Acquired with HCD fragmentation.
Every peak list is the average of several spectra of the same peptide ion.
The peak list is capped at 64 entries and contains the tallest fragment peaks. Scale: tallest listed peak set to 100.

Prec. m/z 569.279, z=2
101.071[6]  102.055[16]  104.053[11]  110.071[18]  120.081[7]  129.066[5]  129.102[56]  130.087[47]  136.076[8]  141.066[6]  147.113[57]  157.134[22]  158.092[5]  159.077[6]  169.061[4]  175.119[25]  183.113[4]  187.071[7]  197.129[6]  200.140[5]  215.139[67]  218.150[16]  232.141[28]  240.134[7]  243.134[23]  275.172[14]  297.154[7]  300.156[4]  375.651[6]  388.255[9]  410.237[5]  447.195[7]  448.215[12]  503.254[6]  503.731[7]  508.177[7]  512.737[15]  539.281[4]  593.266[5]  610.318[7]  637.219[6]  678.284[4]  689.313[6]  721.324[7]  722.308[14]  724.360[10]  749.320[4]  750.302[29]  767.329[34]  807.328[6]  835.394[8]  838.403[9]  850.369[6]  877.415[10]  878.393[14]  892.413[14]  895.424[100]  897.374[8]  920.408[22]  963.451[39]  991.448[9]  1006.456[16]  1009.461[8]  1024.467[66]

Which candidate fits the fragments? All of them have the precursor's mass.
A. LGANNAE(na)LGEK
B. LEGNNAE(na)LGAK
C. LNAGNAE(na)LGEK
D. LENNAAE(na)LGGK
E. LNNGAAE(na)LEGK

B, which is LEGNNAE(na)LGAK.

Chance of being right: 0.99
What each peak is:
m/z 895.424: y9
m/z 215.139: a2
m/z 1024.467: y10
m/z 147.113: y1
m/z 129.102: y1-H2O
m/z 130.087: y1-NH3
m/z 963.451: a10
m/z 750.302: b7
m/z 243.134: b2
m/z 920.408: b9
m/z 218.150: y2
m/z 102.055: E immonium
m/z 1006.456: y10-H2O
m/z 512.737: y10²⁺
m/z 892.413: a9
m/z 722.308: a7
m/z 275.172: y3
m/z 878.393: y9-NH3
m/z 448.215: y9²⁺
m/z 724.360: y7
m/z 877.415: y9-H2O
m/z 991.448: b10
m/z 388.255: y4
m/z 838.403: y8
m/z 503.731: y10-H2O²⁺
m/z 610.318: y6
m/z 187.071: internal-EG
m/z 159.077: internal-EG-CO
m/z 101.071: internal-GA-CO
m/z 200.140: y2-H2O
m/z 129.066: internal-GA
m/z 169.061: internal-EG-H2O
m/z 300.156: b3
m/z 539.281: y5